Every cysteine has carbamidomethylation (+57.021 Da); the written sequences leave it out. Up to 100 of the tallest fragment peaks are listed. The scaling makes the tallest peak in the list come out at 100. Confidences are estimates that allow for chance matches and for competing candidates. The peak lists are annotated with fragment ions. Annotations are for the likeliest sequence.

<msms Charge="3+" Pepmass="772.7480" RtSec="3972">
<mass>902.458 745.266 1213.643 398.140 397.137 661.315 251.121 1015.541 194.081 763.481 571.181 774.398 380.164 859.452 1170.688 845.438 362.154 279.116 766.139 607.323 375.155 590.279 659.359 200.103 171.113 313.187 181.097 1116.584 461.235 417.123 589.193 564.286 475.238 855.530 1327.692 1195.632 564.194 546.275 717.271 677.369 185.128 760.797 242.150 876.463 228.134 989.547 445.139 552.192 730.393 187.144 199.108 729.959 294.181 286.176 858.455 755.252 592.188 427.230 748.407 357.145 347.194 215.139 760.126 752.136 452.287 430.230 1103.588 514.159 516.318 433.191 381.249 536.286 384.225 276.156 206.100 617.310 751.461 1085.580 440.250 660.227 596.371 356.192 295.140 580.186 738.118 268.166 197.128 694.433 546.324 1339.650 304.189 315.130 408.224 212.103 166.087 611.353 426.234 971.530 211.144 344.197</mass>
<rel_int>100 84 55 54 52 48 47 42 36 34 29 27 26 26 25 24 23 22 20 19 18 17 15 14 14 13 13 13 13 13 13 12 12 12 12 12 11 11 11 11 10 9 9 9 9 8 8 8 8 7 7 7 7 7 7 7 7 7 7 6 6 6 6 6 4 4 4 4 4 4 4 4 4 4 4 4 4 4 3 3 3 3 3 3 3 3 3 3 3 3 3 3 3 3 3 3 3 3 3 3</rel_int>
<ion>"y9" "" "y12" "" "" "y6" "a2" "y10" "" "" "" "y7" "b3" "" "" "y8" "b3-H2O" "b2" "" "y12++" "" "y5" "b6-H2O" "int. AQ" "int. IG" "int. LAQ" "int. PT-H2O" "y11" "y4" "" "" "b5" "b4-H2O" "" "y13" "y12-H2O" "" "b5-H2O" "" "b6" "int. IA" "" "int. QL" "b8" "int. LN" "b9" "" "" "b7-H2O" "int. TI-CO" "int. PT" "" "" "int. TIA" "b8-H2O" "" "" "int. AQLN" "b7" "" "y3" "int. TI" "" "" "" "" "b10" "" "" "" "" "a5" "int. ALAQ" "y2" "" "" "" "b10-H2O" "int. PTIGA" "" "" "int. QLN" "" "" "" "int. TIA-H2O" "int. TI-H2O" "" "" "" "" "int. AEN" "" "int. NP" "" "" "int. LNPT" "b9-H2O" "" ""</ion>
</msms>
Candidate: MFTIALAQLNPTIGAIAENAEK
Est. probability: 99%
Not ruled out: none found
Formula: C103H170N26O32S | Precursor error: +1.1 ppm | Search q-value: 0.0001 | Protein's organism: Synechocystis sp. | Order not shown by the fragments: M1-F2, I4-A5, E21-K22

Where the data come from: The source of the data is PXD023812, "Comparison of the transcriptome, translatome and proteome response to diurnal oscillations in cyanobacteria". The analysed material came from Synechocystis sp. PCC 6803 substr. GT-I. The sample: strain: PCC 6803 substrain GT-I; material: cells; medium: BG-11; setting: turbidostat photobioreactor, artificial day-night light regime, 7% CO2. enzyme=trypsin. Instrument: Q Exactive HF (fragmentation by HCD).